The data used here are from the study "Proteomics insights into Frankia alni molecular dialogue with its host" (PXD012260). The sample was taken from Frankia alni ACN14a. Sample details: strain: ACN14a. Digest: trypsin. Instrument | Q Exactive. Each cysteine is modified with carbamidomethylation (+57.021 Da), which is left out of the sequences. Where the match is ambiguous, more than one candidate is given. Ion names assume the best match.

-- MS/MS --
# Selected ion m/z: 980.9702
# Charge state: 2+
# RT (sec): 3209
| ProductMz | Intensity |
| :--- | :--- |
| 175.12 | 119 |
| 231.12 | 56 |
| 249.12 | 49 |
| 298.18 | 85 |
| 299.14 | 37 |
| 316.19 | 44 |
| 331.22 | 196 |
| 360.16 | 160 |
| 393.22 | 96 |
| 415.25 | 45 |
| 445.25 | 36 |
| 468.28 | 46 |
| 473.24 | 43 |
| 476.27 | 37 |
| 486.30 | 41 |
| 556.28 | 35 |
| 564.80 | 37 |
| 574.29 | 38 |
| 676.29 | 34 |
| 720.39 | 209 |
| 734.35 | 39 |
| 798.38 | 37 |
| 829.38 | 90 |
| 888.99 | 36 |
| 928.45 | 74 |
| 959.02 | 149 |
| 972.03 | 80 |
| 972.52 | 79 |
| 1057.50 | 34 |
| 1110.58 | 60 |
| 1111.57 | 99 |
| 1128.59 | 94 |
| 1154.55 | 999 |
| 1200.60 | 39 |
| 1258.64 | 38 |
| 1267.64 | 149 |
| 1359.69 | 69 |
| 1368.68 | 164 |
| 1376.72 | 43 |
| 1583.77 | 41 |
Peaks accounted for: 175.12 is y1; 231.12 is b2-H2O; 249.12 is b2; 360.16 is b3-H2O; 393.22 is y3; 676.29 is b6-H2O; 829.38 is y7; 928.45 is y8; 1057.50 is y9; 1154.55 is y10; 1267.64 is y11; 1368.68 is y12; 1583.77 is y14
Proposed peptide: FTESQTLPEVSYADFAR, confident, 99%
Mods: none
Molecular formula: C88H129N21O30
Error: +2.3 ppm
Explained intensity: 54%
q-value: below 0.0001
Source protein: Pyruvate dehydrogenase (FRAAL1802, Q0RPS6)
Protein positions: 494-510
Measured neutral mass: 1959.926 Da